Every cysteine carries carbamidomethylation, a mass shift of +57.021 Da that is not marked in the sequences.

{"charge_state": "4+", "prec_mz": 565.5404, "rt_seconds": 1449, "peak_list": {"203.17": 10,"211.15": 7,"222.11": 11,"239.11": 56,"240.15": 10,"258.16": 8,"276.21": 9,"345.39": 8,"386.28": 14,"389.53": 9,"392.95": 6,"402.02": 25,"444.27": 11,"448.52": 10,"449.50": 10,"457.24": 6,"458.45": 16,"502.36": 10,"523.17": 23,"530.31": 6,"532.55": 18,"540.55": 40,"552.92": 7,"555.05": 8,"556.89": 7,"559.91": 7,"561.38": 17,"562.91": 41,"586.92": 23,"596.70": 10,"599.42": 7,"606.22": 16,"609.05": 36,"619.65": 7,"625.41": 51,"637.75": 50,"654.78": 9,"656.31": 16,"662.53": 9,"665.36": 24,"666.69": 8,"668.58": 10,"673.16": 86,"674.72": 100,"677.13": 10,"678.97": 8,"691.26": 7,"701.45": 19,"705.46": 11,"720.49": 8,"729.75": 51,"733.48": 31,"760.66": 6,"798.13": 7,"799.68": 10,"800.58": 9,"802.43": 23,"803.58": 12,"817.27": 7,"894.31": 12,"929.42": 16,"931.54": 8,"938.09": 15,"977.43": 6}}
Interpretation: THFSGSGKLAGGDIEHYLLEK - 99%
Modifications: none
Calculated monoisotopic mass: 2258.1331 Da
Precursor error: -0.3 ppm
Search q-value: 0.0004
From protein: Myosin-3 (myo-3, P12844)
Location: 253-273
Taxon: Caenorhabditis elegans
Neutral mass: 2258.132 Da
Residues whose order the peaks leave open: T1-H2, S6-L9, G12-I14, E15-H16, E20-K21
Peak labels:
y2	276.21
y4	502.36
y5	665.36
y7	931.54
y10²⁺	609.05
y11²⁺	637.75
y12²⁺	673.16
y17²⁺	894.31
y18³⁺	625.41
y19³⁺	674.72
b2	239.11
b3	386.28
b5	530.31
b9²⁺	458.45
b16²⁺	798.13
b16³⁺	532.55
b17³⁺	586.92
y2-H2O	258.16
a2	211.15
y6²⁺ or b8²⁺	402.02
y13²⁺ or b15²⁺	729.75
y6 or b8	802.43
p-H2O⁴⁺	561.38

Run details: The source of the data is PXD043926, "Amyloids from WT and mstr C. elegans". The biological source of the sample is Caenorhabditis elegans. Protein digestion was performed with trypsin. Recorded with HCD fragmentation (instrument: Orbitrap Fusion Lumos). Fragment m/z values are accurate only to about 0.5.